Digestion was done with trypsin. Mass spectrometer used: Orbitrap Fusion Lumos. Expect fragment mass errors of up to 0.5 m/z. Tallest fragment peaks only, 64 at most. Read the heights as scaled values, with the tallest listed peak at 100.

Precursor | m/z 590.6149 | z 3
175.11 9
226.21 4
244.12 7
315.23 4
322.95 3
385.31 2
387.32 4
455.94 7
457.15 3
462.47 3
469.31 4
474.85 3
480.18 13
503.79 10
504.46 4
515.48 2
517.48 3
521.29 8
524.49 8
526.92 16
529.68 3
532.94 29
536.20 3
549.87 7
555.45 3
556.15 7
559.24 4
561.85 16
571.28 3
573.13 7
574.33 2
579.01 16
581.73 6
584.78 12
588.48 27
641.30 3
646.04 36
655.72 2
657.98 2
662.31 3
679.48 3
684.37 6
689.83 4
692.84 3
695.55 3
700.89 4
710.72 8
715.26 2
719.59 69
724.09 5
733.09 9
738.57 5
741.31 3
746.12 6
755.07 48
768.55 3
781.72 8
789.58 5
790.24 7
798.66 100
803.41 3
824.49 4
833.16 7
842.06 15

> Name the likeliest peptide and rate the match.
SSSAFDQHHELARER (99%)

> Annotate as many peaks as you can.
mz,ion
798.66,y13++ or b14++
719.59,y11++
755.07,y12++
646.04,y10++
532.94,y13+++ or b14+++
588.48,y9++
561.85,y14+++
842.06,y14++
480.18,b5
584.78,prec-H2O+++
503.79,y12+++
175.11,y1 or b2
524.49,y8++
244.12,b3-H2O

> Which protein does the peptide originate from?
Protein-serine/threonine kinase (BCKDK, A0ABM5EIM2), residues 33 to 47.

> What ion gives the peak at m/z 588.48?
The m/z 588.48 peak is y9++, meaning the last 9 residues (QHHELARER), charge 2+.

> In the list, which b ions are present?
b5.

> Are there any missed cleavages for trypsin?
Count: 1. Location: after R13.